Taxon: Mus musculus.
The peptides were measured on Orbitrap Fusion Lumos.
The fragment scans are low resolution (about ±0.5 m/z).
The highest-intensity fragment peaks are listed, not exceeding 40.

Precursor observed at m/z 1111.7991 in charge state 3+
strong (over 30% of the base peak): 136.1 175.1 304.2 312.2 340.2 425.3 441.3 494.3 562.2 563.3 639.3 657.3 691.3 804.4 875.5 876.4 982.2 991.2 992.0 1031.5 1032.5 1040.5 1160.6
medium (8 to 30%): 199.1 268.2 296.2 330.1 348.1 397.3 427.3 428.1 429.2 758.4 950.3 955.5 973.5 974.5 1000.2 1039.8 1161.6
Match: TPLESETQSIAPPTES(+79.97)S(+79.97)EEEGVALEEEER, about even; alternatively TPLESETQSIAPPT(+79.97)ESS(+79.97)EEEGVALEEEER, less likely; alternatively TPLESETQSIAPPT(+79.97)ES(+79.97)SEEEGVALEEEER, less likely
These differ only in where the modification sits.
Protein's organism: Mus musculus; Observed mass: 3332.375 Da
Ions assigned for the first candidate: y1 at 175.1, y2 at 304.2, y4 at 562.2, y5 at 691.3, y6 at 804.4, y7 at 875.5, y8 at 974.5, y9 at 1031.5, y10 at 1160.6, y17^2 at 1040.5, b2 at 199.1, b3 at 312.2, b4 at 441.3, b6 at 657.3, b7 at 758.4, b9 at 973.5, b6-H2O at 639.3, b9-H2O at 955.5, y7 iso1 at 876.4, y9 iso1 at 1032.5, y10 iso1 at 1161.6